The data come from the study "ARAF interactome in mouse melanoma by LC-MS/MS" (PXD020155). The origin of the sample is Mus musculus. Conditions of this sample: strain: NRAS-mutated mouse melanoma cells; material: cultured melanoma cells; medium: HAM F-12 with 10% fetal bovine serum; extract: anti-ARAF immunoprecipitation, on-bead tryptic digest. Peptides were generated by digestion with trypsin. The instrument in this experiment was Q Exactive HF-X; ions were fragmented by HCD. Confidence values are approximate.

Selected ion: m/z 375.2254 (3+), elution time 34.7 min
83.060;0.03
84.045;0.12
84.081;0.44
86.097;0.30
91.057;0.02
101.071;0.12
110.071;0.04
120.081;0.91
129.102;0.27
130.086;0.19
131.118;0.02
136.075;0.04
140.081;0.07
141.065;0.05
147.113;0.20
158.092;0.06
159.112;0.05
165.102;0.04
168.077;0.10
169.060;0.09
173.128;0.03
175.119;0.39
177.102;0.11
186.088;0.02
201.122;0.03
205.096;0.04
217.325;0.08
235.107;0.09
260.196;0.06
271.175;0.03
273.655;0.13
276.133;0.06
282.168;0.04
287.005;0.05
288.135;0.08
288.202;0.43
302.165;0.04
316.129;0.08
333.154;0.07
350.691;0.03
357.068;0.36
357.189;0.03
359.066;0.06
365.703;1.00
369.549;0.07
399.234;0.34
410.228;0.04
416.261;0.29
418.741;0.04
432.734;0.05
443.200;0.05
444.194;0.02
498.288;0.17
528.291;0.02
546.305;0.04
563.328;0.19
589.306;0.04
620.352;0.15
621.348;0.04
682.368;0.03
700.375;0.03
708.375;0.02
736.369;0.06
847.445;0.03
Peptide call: KFRTPSFLK, probability 0.90
Mods: none
Formula: C54H86N14O12
Cleavages seen: 3 of 8
Precursor neutral mass: 1122.654 Da
Peak identities: 120.08 = F immonium, 84.08 = K-NH3 immonium, 86.10 = L/I immonium, 129.10 = y1-H2O, 147.11 = y1, 130.09 = y1-NH3, 498.29 = y8²⁺, 369.55 = precursor-NH3³⁺, 260.20 = y2, 432.73 = b7²⁺, 847.45 = b7-NH3, 350.69 = b6-NH3²⁺, 700.38 = b6-NH3